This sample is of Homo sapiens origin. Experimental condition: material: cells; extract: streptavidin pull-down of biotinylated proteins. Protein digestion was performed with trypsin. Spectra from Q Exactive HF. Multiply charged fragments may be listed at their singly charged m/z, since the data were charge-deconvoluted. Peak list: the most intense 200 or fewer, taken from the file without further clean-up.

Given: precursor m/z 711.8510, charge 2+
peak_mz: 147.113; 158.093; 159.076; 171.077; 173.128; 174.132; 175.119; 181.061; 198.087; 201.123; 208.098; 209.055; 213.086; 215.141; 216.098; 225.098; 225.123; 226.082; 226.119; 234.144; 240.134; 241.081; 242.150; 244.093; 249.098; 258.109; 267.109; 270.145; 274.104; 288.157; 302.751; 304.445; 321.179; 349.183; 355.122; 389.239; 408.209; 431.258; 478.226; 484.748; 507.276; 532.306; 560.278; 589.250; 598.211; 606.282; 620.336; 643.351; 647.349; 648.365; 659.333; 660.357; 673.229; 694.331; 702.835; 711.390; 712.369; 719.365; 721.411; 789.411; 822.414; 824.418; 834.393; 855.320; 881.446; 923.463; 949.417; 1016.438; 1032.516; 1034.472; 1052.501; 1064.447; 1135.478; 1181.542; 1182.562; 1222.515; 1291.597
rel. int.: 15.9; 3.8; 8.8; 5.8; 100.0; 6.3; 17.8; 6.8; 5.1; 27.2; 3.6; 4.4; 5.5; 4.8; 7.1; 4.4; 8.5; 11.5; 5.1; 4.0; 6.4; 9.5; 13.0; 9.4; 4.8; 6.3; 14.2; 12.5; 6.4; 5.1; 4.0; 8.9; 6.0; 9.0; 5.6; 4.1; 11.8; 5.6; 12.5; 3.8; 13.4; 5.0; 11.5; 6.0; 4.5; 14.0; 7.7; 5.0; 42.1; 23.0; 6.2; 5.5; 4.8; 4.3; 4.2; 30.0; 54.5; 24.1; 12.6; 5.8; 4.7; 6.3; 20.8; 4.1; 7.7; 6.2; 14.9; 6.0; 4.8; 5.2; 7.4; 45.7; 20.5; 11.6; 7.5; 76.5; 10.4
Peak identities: 147.113 y1, 507.276 y5, 242.150 b2, 721.411 y7, 408.209 y4, 1181.542 y11, 1291.597 y12-H2O, 225.123 b2-NH3, 1052.501 y10, 923.463 y9, 321.179 y3, 702.835 prec-H2O++, 234.144 y2
Match: IQEESDTIVSSSK
Assignment confidence: high, 90%
Precursor error: -0.8 ppm
Matched intensity: 13%
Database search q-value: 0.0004
Species: Homo sapiens
Peptide ends: one end was not made by the enzyme
Residues the ladder does not order: I1-Q2, S5-D6, T7-I8